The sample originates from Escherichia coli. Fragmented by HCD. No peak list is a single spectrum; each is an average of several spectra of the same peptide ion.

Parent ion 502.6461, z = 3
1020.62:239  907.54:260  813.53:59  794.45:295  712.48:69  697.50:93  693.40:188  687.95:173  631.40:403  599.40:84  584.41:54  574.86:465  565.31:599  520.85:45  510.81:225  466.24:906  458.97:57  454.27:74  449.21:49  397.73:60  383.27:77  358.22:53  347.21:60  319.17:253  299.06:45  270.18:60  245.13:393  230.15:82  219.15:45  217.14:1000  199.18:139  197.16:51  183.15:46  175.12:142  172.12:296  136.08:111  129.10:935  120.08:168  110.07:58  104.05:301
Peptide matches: {"MLIKLLTKVFGSR": 0.99}
Modifications: none
Intensity explained: 77%
Bonds covered: 11 of 12
From protein: Protein translocase subunit SecA (secA, P10408)
Residues: 1-13
Protein's organism: Escherichia coli
Residues the ladder does not order: G11-S12
Annotation: 175.12 -> y1; 319.17 -> y3; 466.24 -> y4; 565.31 -> y5; 693.40 -> y6; 347.21 -> y6++; 794.45 -> y7; 397.73 -> y7++; 907.54 -> y8; 454.27 -> y8++; 1020.62 -> y9; 510.81 -> y9++; 574.86 -> y10++; 631.40 -> y11++; 687.95 -> y12++; 458.97 -> y12+++; 245.13 -> b2; 358.22 -> b3; 599.40 -> b5; 712.48 -> b6; 813.53 -> b7; 520.85 -> b9++; 449.21 -> y4-NH3; 217.14 -> a2; 230.15 -> internal TK; 104.05 -> imm. M; 120.08 -> imm. F